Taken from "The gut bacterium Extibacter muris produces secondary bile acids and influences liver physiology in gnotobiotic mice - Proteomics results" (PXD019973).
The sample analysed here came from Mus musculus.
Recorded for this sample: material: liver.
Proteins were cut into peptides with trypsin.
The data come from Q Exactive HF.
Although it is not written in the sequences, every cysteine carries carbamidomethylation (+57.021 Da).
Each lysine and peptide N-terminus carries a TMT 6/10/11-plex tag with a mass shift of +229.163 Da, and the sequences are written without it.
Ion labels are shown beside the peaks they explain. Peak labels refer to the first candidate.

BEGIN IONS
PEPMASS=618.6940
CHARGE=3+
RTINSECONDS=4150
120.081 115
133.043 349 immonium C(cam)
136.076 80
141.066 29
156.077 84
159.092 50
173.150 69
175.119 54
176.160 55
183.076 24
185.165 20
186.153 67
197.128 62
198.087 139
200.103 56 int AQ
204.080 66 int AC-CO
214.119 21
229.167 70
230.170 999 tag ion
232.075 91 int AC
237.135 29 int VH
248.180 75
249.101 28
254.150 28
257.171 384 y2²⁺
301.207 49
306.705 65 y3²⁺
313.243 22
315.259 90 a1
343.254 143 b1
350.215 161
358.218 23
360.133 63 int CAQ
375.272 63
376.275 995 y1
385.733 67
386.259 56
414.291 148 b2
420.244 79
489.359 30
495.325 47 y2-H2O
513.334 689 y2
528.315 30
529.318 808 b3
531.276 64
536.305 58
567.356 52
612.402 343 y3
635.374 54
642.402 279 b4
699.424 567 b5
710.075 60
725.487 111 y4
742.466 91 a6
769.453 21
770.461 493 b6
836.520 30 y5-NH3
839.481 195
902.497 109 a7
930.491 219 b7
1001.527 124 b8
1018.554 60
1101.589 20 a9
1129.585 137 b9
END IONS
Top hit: LADIGACAQIVHK 99%
Precursor mass error: +0.2 ppm; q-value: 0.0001; From protein: Cystathionine gamma-lyase (Cth, Q8VCN5); Residues: 165-177; Precursor neutral mass: 1853.060 Da; Order taken from the database: none